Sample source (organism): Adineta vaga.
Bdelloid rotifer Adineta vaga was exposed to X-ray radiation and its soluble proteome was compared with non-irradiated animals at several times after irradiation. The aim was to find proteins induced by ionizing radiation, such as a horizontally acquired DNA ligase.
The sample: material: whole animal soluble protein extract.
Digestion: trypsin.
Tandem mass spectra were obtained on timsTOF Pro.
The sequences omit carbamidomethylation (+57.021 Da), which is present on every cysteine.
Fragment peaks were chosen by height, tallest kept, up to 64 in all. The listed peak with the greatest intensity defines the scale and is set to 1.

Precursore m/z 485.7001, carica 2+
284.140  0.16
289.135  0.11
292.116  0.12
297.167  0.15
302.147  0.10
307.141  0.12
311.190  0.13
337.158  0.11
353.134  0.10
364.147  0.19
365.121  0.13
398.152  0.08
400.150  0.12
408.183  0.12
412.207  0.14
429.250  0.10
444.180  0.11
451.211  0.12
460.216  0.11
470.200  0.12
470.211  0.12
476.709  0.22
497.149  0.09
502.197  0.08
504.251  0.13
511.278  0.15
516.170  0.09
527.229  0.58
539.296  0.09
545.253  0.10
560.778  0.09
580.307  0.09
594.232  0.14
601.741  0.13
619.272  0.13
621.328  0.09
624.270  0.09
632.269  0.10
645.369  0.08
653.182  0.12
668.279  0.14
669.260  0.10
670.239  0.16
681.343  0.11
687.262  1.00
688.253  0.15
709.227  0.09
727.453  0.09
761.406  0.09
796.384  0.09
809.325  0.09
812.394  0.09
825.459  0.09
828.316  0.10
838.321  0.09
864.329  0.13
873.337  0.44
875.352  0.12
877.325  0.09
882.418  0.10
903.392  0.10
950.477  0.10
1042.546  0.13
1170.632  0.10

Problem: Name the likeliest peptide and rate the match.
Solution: PWCGYCK
Posterior probability: 99%
Alternative assignments: none found

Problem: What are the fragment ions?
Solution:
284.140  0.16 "b2"
289.135  0.11 "y2-H2O"
292.116  0.12 "?"
297.167  0.15 "?"
302.147  0.10 "?"
307.141  0.12 "y2"
311.190  0.13 "?"
337.158  0.11 "?"
353.134  0.10 "?"
364.147  0.19 "?"
365.121  0.13 "?"
398.152  0.08 "?"
400.150  0.12 "?"
408.183  0.12 "?"
412.207  0.14 "?"
429.250  0.10 "?"
444.180  0.11 "?"
451.211  0.12 "?"
460.216  0.11 "?"
470.200  0.12 "?"
470.211  0.12 "y3"
476.709  0.22 "?"
497.149  0.09 "?"
502.197  0.08 "?"
504.251  0.13 "?"
511.278  0.15 "?"
516.170  0.09 "?"
527.229  0.58 "y4"
539.296  0.09 "?"
545.253  0.10 "?"
560.778  0.09 "?"
580.307  0.09 "?"
594.232  0.14 "?"
601.741  0.13 "?"
619.272  0.13 "?"
621.328  0.09 "?"
624.270  0.09 "?"
632.269  0.10 "?"
645.369  0.08 "?"
653.182  0.12 "?"
668.279  0.14 "?"
669.260  0.10 "?"
670.239  0.16 "y5-NH3"
681.343  0.11 "?"
687.262  1.00 "y5"
688.253  0.15 "?"
709.227  0.09 "?"
727.453  0.09 "?"
761.406  0.09 "?"
796.384  0.09 "?"
809.325  0.09 "?"
812.394  0.09 "?"
825.459  0.09 "?"
828.316  0.10 "?"
838.321  0.09 "?"
864.329  0.13 "?"
873.337  0.44 "y6"
875.352  0.12 "?"
877.325  0.09 "?"
882.418  0.10 "?"
903.392  0.10 "?"
950.477  0.10 "?"
1042.546  0.13 "?"
1170.632  0.10 "?"

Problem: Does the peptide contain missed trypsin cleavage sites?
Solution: None.

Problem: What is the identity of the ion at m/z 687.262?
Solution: m/z 687.262 is labelled y5, which refers to the last 5 residues (CGYCK), charge 1+.